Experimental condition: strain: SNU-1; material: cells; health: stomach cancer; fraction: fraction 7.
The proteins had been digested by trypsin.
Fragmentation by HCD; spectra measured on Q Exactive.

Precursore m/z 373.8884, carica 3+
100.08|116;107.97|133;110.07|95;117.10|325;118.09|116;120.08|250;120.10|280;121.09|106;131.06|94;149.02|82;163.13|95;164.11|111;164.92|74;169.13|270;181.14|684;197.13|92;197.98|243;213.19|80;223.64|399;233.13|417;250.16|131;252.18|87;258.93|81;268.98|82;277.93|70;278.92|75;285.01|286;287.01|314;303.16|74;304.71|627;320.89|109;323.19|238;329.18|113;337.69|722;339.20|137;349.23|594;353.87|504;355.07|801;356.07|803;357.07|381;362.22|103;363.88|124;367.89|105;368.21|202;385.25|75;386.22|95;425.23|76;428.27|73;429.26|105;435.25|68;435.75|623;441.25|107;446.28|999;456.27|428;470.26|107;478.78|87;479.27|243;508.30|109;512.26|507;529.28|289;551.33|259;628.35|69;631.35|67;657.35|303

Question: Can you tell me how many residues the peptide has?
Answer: 9 residues.

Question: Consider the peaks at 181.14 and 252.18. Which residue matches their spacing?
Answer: The gap is 71.04, which matches alanine (A), residue mass 71.04.

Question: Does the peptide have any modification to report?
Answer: Yes, record a heavy SILAC label on R2, a heavy SILAC label on R5 and a heavy SILAC label on R9.

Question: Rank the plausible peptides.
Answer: SR[Label:13C(6)]FDR[Label:13C(6)]PPAR[Label:13C(6)]
Match probability: 99%

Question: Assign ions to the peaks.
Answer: y1 181.14 | y2 252.18 | y3 349.23 | y4 446.28 | y4++ 223.64 | y5++ 304.71 | y6++ 362.22 | y7++ 435.75 | b2 250.16 | b4 512.26 | b5++ 337.69 | b6++ 386.22 | b8++ 470.26 | y1-H2O 163.13 | y1-NH3 164.11 | y4-H2O 428.27 | y4-NH3 429.26 | y8-NH3++ 508.30 | b2-NH3 233.13 | b5-NH3 657.35 | b5-NH3++ 329.18 | parent-H2O+++ 367.89 | parent-NH3+++ 368.21 | internal R[Label:13C(6)]FD 425.23 | immonium F 120.08